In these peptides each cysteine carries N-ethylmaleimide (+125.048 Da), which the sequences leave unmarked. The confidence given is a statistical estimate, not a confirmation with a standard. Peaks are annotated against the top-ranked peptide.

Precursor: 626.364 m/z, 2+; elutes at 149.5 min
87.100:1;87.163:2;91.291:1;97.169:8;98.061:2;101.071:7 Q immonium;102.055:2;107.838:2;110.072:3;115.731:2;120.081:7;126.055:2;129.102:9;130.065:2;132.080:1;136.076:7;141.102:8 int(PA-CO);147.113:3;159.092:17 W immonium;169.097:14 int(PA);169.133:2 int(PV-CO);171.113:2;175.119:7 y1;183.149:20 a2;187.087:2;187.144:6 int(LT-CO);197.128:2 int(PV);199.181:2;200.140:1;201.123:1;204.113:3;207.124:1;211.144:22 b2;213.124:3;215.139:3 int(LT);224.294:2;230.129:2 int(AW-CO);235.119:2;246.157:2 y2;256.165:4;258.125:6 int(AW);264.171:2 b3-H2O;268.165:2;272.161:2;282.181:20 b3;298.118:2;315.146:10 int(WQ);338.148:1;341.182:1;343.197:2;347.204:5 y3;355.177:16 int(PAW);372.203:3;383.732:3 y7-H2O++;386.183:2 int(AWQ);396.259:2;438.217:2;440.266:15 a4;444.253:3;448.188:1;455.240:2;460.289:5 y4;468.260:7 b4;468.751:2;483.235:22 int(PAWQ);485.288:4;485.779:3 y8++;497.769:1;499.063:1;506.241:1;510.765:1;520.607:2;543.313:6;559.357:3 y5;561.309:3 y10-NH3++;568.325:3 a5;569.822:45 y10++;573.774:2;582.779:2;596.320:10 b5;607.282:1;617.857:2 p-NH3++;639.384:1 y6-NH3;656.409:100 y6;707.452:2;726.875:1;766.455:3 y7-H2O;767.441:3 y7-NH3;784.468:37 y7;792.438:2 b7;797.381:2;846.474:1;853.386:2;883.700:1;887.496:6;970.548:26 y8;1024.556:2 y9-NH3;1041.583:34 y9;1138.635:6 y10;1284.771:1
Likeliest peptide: LPAWQPVLTAR, very strong, 99%
Mods: none | Molecular formula: C59H94N16O14 | Calculated mass: 1250.7135 Da | Share of listed intensity explained: 78% | Source protein: Cell division cycle 50, isoform A (Cdc50, Q9VXG0) | Organism: Drosophila melanogaster | Precursor neutral mass: 1250.713 Da

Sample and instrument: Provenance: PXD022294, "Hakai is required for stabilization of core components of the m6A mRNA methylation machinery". Sample species: Drosophila melanogaster. Recorded for this sample: strain: S2R+; material: cells; genotype: control knockdown (lacZ dsRNA). Cleavage enzyme: trypsin. MS/MS on Q Exactive Plus, fragmentation by HCD.